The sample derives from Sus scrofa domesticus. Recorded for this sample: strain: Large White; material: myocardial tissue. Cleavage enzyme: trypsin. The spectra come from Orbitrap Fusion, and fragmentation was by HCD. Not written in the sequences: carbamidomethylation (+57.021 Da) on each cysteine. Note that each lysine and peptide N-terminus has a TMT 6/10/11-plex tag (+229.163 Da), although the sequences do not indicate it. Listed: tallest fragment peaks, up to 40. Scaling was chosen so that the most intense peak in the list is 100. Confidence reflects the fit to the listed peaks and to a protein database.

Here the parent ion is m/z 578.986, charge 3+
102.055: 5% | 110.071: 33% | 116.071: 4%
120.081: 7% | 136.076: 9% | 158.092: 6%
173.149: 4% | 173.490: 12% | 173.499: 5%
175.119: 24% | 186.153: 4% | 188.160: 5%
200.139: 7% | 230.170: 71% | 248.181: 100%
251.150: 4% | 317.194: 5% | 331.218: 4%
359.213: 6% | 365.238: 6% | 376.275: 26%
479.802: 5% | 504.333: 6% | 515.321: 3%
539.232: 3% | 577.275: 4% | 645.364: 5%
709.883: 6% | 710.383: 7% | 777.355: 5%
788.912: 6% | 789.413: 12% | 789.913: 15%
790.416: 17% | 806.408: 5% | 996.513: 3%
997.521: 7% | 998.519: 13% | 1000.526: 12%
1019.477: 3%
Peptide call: EKLEAEMEAAR - 0.99
PTMs: only the fixed ones
Molecular formula: C68[13C]8H129N17[15N]2O24S
Monoisotopic mass: 1733.9388 Da
Bonds covered: 8 of 10
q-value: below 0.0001
Neutral mass: 1733.936 Da
Peak annotations: immonium E at 102.055 | y1-NH3+ at 158.092 | y1+ at 175.119 | intact tag at 230.170 | y3+ at 317.194 | a1+ at 331.218 | b1+ at 359.213 | b4++ at 479.802 | b5++ at 515.321 | y5+ at 577.275 | b7++ at 645.364 | b8++ at 709.883 | b8++ iso1 at 710.383 | y7+ at 777.355 | y9+ at 1019.477